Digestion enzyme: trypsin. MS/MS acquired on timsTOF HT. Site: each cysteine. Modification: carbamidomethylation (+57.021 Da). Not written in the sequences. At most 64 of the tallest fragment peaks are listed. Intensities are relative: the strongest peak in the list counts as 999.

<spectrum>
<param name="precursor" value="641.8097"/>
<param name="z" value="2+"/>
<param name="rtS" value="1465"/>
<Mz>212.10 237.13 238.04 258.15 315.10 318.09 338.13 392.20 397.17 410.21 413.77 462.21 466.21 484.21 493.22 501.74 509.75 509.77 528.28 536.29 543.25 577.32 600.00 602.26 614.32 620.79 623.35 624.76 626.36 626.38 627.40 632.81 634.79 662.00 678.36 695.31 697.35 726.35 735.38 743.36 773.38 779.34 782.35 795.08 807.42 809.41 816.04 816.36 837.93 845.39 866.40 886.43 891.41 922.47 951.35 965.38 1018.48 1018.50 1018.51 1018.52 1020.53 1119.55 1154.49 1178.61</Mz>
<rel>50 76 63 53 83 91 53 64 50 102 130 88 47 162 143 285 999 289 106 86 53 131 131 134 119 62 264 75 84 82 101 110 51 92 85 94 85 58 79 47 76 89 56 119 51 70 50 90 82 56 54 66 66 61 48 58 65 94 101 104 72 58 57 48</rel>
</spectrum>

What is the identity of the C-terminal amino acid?
That is lysine (K).

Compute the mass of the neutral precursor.
That works out to 1281.605 Da: (m/z − 1.00728) × 2.

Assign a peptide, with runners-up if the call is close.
{"YTPNETSITEK": 0.99}

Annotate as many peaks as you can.
y9++ 509.75
y5 577.32
precursor-H2O++ 632.81
y9 1018.51
y6 678.36
y10 1119.55
y2-H2O 258.15
y7 807.42